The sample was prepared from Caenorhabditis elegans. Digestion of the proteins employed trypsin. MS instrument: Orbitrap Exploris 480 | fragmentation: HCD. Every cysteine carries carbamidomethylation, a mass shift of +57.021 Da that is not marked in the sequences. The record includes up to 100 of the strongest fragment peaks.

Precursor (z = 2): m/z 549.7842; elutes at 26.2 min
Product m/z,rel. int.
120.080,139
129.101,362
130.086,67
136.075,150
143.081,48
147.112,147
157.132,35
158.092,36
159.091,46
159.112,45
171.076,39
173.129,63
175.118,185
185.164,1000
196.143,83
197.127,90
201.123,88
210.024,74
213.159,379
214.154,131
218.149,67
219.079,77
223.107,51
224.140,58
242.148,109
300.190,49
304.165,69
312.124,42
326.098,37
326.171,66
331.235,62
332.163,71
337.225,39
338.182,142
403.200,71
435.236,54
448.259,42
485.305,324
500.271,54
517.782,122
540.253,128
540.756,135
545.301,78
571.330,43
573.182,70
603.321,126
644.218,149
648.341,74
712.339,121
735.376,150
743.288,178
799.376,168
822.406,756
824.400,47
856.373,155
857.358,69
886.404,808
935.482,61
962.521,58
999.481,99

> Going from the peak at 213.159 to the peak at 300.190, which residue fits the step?
The observed gap, 87.031, agrees with the residue mass of serine (S), 87.032.

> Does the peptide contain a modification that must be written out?
Yes, the peptide has oxidation on M8.

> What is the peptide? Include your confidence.
1. VLSSYNLM[Oxidation]R (prob. 99%)

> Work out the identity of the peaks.
136.08: imm Y
158.09: y1-NH3
175.12: y1
185.16: a2
213.16: b2
300.19: b3
435.24: y3
517.78: precursor-CH4SO++
648.34: y5-CH4SO
712.34: y5
735.38: y6-CH4SO
799.38: y6
822.41: y7-CH4SO
886.40: y7
999.48: y8

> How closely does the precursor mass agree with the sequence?
Referenced to the computed m/z of 549.7842, the error is -0.1 ppm.

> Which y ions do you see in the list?
y1, y3, y5, y6, y7 and y8.

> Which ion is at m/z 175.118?
It is y1 at m/z 175.118: the last residue (R), charge 1+.

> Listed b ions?
b2 and b3.